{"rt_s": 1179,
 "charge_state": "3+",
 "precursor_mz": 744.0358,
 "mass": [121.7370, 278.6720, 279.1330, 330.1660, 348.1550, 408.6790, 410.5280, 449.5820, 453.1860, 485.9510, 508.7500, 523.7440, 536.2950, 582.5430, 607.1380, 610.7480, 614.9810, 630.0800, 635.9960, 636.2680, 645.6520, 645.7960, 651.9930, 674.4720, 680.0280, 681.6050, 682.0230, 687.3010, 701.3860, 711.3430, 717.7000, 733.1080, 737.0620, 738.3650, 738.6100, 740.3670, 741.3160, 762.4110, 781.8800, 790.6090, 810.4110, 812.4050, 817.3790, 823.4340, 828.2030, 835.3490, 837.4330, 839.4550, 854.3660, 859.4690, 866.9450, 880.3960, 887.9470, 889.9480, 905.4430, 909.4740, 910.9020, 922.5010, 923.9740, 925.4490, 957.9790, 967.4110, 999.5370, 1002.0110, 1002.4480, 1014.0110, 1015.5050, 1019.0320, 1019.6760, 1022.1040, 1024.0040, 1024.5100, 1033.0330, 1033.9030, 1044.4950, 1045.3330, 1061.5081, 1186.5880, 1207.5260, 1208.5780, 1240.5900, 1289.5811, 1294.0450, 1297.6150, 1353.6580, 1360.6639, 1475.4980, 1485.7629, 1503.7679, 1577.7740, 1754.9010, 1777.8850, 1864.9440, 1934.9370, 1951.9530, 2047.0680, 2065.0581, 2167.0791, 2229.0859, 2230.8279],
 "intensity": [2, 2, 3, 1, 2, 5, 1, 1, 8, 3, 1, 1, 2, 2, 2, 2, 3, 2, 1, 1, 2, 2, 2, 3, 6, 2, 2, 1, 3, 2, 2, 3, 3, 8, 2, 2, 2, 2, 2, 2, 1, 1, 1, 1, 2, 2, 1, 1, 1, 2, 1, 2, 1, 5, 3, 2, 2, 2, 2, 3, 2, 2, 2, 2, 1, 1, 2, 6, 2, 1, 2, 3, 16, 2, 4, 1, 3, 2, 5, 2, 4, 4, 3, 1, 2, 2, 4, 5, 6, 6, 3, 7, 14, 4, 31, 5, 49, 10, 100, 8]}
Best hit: (+42.01)-SRKASEDVEYTLRSLSSLM(+15.99)
Confidence: very strong
Mods: acetylation on the N-terminus and oxidation on M19
Formula: C93H156N26O35S
Calculated mass: 2229.0947 Da
Mass error: -4.1 ppm
Intensity explained: 40%
Cleavages seen: 10 of 18
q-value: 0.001
Protein: Proton myo-inositol cotransporter (Slc2a13, Q921A2)
Residues: 2-20
Organism: Rattus norvegicus
Stretches of unproven order: S1-D7, V8-E9, S14-L15
Interpreted peaks: 279.1330 y2, 348.1550 y3-H2O, 408.6790 b7(2+), 453.1860 y4, 645.7960 b11-H2O(2+), 711.3430 b12(2+), 738.3650 precursor-NH3(3+), 905.4430 y8-NH3, 922.5010 y8, 923.9740 b16-H2O(2+), 1024.0040 b18-H2O(2+), 1024.5100 b18-NH3(2+), 1033.0330 b18(2+), 1044.4950 b9, 1186.5880 y10, 1207.5260 b10, 1297.6150 y11-H2O, 1577.7740 b13, 1777.8850 b15, 1864.9440 b16, 1934.9370 b17-NH3, 1951.9530 b17, 2047.0680 b18-H2O, 2065.0581 b18

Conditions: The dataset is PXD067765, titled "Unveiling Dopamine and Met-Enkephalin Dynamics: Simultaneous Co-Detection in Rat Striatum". The biological source of the sample is Rattus norvegicus. Recorded for this sample: material: striatal slice releasate; extract: C18 microbead capture. The peptides were measured without protease digestion. Instrument | timsTOF Pro 2.